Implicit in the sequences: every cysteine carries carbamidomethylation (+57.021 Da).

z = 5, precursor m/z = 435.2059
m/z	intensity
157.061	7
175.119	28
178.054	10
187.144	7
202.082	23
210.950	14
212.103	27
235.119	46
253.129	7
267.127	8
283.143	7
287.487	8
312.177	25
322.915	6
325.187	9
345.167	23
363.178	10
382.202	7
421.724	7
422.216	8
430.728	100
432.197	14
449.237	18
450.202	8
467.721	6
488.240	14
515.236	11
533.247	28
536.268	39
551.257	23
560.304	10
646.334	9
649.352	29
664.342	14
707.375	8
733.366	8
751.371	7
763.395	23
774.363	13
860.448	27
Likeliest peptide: HPQSTLSNSNMDPNLSHHR
Posterior probability: 0.99
Modifications: none; Formula: C88H138N32O31S; Monoisotopic mass: 2170.9926 Da; Mass error: +0.2 ppm; Matched intensity: 84%; Bonds covered: 13 of 18; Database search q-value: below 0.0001; Measured neutral mass: 2170.993 Da
Peaks accounted for: 175.119 y1+ | 202.082 int(SN) | 212.103 int(PN) | 235.119 b2+ | 267.127 b5-H2O++ | 287.487 y7+++ | 312.177 y2+ | 325.187 int(PNL) | 345.167 b3-H2O+ | 363.178 b3+ | 382.202 y6++ | 421.724 y7-H2O++ | 422.216 y7-NH3++ | 430.728 y7++ | 432.197 b4-H2O+ | 449.237 y3+ | 467.721 b9-H2O++ | 488.240 y8++ | 533.247 b5-H2O+ | 536.268 y4+ | 551.257 b5+ | 646.334 b6-H2O+ | 649.352 y5+ | 664.342 b6+ | 733.366 b7-H2O+ | 751.371 b7+ | 763.395 y6+ | 860.448 y7+

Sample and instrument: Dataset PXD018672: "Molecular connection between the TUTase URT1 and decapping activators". Derived from Arabidopsis thaliana. Arabidopsis plants expressing tagged URT1 or a mutant form (m1URT1) were used for immunoprecipitation with formaldehyde crosslinking, followed by LC-MS/MS to find URT1 interacting proteins. Tagged-URT1 pull-downs were compared with control pull-downs from Col-0 or GFP-only plants. For digestion, trypsin was used.